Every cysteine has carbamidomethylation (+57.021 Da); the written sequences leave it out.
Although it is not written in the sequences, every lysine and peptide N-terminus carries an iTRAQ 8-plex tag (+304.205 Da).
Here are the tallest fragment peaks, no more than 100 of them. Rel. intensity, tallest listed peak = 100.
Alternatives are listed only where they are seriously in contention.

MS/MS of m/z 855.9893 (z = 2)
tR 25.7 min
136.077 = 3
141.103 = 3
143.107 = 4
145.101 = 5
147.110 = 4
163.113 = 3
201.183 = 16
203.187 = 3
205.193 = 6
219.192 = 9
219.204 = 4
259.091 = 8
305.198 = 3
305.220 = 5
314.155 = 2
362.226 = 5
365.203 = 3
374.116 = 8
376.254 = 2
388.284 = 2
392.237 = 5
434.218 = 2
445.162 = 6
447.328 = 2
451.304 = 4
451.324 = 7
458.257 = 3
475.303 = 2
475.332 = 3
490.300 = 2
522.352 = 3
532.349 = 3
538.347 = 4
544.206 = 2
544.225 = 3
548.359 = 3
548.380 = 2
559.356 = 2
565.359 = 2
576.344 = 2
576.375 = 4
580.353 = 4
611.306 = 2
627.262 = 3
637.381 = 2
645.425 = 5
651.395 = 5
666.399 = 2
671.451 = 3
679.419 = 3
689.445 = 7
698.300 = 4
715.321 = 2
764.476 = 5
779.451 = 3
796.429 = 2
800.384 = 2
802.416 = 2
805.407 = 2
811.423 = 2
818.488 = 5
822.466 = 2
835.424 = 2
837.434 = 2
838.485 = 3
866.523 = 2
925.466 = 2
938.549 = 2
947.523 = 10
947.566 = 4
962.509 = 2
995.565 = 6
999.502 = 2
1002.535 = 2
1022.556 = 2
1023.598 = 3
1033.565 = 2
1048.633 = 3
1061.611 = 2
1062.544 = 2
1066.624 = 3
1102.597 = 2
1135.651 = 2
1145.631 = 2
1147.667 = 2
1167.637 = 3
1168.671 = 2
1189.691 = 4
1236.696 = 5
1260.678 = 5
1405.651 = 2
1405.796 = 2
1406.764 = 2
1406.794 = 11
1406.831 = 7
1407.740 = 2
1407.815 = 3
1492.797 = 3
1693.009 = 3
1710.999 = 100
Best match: GLTLEEIEAK (prob. 0.99)
PTMs: only the fixed ones; Backbone bonds with an ion: 9 of 9; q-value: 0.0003; Observed mass: 1709.964 Da
Annotated peaks: y(1) at 451.324, y(2) at 522.352, y(3) at 651.395, y(4) at 764.476, y(6) at 1022.556, y(7) at 1135.651, y(8) at 1236.696, b(1) at 362.226, b(3) at 576.375, b(4) at 689.445, b(5) at 818.488, b(6) at 947.523, b(9) at 1260.678, y(9)-H2O(2+) at 666.399, b(4)-H2O at 671.451, a(2) at 447.328, a(3) at 548.380, parent at 1710.999

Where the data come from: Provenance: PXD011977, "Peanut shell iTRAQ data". Source species: Arachis hypogaea. Conditions of this sample: run type: fraction series; material: shell; extract: high-pH reversed-phase peptide fraction; itraq channels: mixed treatment conditions. The protease used was trypsin. Note that the instrument was TripleTOF 5600.